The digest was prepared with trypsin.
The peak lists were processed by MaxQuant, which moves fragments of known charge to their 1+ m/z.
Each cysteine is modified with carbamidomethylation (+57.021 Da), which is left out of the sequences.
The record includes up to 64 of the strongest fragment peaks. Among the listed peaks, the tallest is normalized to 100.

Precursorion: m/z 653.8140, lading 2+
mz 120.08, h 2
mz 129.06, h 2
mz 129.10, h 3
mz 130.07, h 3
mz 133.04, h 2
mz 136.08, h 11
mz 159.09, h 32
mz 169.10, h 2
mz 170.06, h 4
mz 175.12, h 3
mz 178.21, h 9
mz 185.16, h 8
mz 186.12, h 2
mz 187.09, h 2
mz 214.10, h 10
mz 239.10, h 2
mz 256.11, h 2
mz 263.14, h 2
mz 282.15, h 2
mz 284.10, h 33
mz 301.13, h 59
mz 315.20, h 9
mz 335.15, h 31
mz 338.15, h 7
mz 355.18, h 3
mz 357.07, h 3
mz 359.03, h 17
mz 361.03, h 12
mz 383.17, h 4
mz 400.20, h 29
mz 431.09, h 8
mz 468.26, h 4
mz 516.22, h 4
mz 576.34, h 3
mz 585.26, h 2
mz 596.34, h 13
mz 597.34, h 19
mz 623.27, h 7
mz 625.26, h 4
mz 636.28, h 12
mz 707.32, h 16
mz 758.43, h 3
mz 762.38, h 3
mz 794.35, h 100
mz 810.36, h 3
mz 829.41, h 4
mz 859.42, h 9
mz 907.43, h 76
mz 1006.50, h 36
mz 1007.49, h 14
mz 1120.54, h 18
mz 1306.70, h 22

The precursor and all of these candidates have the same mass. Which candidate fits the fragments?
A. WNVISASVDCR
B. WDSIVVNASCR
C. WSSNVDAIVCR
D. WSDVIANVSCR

The answer is A. b and y ions matched: 10 for A, 3 for B, 3 for C and 3 for D.

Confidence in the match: 0.99
Assigned peaks:
- 133.04: imm(C(cam))
- 159.09: imm(W)
- 175.12: y1
- 284.10: b2-17
- 301.13: b2
- 335.15: y2
- 383.17: b3-17
- 400.20: b3
- 636.28: y5
- 707.32: y6
- 794.35: y7
- 907.43: y8
- 1006.50: y9
- 1120.54: y10